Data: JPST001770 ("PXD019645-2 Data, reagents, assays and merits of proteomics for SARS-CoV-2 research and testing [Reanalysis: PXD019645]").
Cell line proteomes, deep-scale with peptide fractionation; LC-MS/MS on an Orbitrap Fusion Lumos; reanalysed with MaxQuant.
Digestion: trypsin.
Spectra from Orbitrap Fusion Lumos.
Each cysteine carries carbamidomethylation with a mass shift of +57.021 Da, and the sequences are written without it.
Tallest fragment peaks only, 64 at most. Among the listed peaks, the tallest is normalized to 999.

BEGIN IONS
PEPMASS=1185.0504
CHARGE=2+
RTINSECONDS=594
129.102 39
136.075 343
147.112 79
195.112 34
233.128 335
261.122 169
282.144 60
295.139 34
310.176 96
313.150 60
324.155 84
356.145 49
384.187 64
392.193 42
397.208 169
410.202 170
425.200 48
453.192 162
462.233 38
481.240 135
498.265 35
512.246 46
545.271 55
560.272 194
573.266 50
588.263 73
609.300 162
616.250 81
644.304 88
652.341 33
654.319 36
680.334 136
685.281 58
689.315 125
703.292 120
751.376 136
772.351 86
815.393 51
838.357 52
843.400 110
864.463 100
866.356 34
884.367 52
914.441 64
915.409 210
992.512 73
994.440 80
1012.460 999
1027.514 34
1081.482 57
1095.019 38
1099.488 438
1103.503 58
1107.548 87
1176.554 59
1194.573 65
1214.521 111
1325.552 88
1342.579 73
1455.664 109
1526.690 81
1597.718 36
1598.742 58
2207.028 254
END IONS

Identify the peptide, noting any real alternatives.
YPPSQAQAALQDSPPEEYSYK 0.99

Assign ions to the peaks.
129.10,y1-H2O
136.08,immonium Y
147.11,y1
195.11,int. PP
233.13,a2
261.12,b2
282.14,int. PPS
295.14,int. PSQ-H2O
310.18,y2
313.15,int. PSQ
324.16,int. PPE
356.15,int. PEE
384.19,int. PSQA
397.21,y3
410.20,int. PPSQ
481.24,int. PPSQA
512.25,int. PSQAQ
545.27,a5
560.27,y4
573.27,b5
609.30,int. PPSQAQ
644.30,b6
689.32,y5
703.29,int. PPEEYS
843.40,b8
914.44,b9
915.41,y7
1012.46,y8
1027.51,b10
1081.48,y9-H2O
1099.49,y9
1214.52,y10
1325.55,y11-NH3
1342.58,y11
1455.66,y12
1526.69,y13

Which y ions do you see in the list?
y1, y2, y3, y4, y5, y7, y8, y9, y10, y11, y12 and y13.